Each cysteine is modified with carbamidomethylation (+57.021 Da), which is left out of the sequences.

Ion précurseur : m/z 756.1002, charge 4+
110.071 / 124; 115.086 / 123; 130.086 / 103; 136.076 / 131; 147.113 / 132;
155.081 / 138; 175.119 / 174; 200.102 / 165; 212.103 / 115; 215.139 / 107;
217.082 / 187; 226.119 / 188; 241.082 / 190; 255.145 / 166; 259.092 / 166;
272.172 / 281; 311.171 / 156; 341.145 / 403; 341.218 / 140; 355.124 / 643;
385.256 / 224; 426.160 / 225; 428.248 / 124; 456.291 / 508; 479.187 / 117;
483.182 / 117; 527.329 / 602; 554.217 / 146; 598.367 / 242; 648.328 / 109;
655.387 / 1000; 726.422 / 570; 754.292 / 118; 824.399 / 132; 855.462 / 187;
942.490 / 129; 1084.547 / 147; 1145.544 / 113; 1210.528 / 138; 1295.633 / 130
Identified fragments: [(655.387, "y7"), (355.124, "b3-18"), (527.329, "y5"), (726.422, "y8"), (456.291, "y4"), (341.145, "internal PQD"), (272.172, "y2"), (598.367, "y6"), (426.160, "b4-18"), (385.256, "y3"), (241.082, "b2-18"), (226.119, "internal QP"), (855.462, "y9"), (217.082, "internal SE"), (175.119, "y1"), (259.092, "b2"), (255.145, "y2-17"), (200.102, "internal AQ"), (554.217, "b6-18"), (942.490, "y10"), (110.071, "Imm-H"), (754.292, "b8-18"), (483.182, "b5-18")]
Ranking: {"EENAGAEAAQSLSHEQPQDSSEAGAAALPR": "90%"}
PTMs: none | Precursor error: +0.3 ppm | From protein: Protein TASOR (TASOR, Q9UK61) | Residues whose order the peaks leave open: N3-S20

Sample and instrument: The sample comes from Homo sapiens. The sample: clinical group: histologically normal; time: adult; material: B cells; extract: basic reversed-phase peptide fractionation; method: basic reversed-phase fractionation, LTQ Orbitrap Elite; fraction: 17. Proteolysis was carried out with trypsin. These are HCD spectra.